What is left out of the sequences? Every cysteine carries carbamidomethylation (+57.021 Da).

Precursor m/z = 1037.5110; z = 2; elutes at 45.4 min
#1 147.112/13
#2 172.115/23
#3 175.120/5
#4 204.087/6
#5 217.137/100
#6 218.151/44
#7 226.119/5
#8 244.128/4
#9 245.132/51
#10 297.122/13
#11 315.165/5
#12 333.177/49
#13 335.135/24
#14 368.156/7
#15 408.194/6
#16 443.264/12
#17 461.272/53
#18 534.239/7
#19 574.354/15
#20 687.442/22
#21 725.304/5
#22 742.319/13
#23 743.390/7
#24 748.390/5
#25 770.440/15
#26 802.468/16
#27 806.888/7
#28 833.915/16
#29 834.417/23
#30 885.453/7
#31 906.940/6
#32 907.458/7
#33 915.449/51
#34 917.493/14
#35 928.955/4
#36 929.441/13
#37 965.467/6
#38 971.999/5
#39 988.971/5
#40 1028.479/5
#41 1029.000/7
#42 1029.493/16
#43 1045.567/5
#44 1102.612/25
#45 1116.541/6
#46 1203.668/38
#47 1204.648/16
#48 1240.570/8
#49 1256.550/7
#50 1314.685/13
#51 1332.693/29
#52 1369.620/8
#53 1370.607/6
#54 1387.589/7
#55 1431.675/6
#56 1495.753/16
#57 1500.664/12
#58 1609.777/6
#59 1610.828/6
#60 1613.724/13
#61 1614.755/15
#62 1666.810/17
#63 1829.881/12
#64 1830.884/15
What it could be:
1) MIYGNYETGKDDLIKDAK (confidence 0.99)
Modifications: none; Chemical formula: C91H144N22O31S; Matched intensity: 76%
Fragment annotation: y1 +K 147.112, y2 +A 218.151, y3 +D 333.177, y4 +K 461.272, y5 +I 574.354, y6 +L 687.442, y7 +D 802.468, y8 +D 917.493, y10 +GK 1102.612, y11 +T 1203.668, y12 +E 1332.693, y13 +Y 1495.753, y13^2 748.390, y14 +N 1609.777, y15 +G 1666.810, y15^2 833.915, y16 +Y 1829.881, y16^2 915.449, y17^2 +I 971.999, b2 +MI 245.132, b3 +Y 408.194, b6 +GNY 742.319, b12 1387.589, b13 +L 1500.664, b14 +I 1613.724, b16^2 +KD 928.955, y3-H2O 315.165, y4-H2O 443.264, y12-H2O 1314.685, y16-NH3^2 906.940, b6-NH3 725.304, a2 217.137, precursor-NH3^2 1029.000, int KD 244.128, int YGN 335.135, y15^2 isotope 834.417, y16 isotope 1830.884

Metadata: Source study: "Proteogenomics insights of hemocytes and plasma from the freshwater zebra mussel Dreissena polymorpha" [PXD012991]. Sample species: Dreissena polymorpha. For digestion, trypsin was used. Note that the instrument was Q Exactive.